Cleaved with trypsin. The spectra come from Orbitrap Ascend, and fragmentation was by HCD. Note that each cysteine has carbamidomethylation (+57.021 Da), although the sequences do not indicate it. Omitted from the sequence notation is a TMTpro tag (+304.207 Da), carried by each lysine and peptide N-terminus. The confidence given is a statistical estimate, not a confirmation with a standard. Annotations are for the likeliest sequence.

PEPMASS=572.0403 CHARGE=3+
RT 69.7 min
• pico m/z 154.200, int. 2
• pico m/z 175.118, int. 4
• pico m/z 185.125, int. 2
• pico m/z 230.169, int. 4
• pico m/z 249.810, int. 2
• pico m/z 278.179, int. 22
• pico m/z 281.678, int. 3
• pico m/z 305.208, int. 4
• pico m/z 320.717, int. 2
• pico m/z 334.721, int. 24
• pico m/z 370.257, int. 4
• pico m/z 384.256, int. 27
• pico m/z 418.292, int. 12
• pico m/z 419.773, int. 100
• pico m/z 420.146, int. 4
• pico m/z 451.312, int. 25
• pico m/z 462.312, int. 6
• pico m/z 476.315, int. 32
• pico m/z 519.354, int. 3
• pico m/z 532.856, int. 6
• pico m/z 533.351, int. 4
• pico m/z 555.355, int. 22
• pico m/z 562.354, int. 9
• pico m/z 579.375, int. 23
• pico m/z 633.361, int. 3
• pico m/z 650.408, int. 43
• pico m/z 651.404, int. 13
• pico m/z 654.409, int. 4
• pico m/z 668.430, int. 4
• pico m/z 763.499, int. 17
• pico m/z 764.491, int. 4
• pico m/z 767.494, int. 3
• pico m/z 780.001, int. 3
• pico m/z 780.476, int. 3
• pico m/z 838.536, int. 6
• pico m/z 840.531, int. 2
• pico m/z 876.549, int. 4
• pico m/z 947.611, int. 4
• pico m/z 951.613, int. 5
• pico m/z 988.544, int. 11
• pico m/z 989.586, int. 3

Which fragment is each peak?
y1 +K: 451.31
y2 +Q: 579.38
y3 +A: 650.41
y4 +I: 763.50
y6 +AL: 947.61
b1 +L: 418.29
b2 +H: 555.36
b2++: 278.18
b3 +I: 668.43
b3++: 334.72
b4 +V: 767.49
b4++: 384.26
b5 +A: 838.54
b5++: 419.77
b6 +L: 951.61
b6++: 476.32
b7++ +I: 532.86
y2-NH3: 562.35
y2-NH3++: 281.68
int(AL): 185.13
whole tag: 305.21

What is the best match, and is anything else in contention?
LHIVALIAQK 0.99

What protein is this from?
Cytoskeleton-associated protein 5 (CKAP5, Q14008, Homo sapiens), residues 662 to 671; it is shared, with other genes numbering 1.

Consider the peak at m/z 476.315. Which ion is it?
m/z: 476.315 | Ion: b6++ | Description: the first 6 residues (LHIVAL), charge 2+

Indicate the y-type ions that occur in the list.
y1, y2, y3, y4 and y6.

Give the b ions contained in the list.
b1, b2, b3, b4, b5, b6 and b7.